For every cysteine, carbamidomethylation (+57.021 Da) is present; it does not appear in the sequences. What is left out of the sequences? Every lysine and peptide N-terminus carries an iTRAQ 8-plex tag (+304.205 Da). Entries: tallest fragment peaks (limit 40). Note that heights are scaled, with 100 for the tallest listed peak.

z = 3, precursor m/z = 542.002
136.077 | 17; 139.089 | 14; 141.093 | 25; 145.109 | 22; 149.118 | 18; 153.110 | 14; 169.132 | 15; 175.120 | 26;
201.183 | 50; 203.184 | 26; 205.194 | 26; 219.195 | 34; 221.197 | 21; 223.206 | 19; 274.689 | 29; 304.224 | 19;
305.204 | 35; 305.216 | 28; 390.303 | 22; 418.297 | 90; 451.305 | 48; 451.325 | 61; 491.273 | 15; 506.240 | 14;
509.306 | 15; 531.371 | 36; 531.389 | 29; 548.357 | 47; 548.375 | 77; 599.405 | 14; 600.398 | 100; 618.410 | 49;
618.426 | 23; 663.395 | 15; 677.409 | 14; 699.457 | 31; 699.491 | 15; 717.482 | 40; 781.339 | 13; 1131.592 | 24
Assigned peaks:
  451.325 y1
  548.375 y2
  274.689 y2²⁺
  663.395 y3
  418.297 b1
  531.389 b2
  618.410 b3
  717.482 b4
  600.398 b3-H2O
  699.457 b4-H2O
  390.303 a1
Possible sequences:
#1 LLSVLMDPK (confidence 99%)
PTMs: only the fixed ones
Calculated mass: 1622.9891 Da
Intensity explained: 44%
Bonds covered: 7 of 8
Protein match: Rho GTPase-activating protein 26 (ARHGAP26, A0ABI7YFK0)
Location: 423-431
Species: Felis catus
Neutral mass: 1622.984 Da
Order not shown by the fragments: L5-M6

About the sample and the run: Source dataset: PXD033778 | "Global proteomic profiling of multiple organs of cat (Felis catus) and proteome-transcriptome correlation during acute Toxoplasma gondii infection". The sample analysed here came from Felis catus. Experimental condition: time: 7 days post-infection. enzyme=trypsin. Tandem mass spectra were obtained on TripleTOF 5600.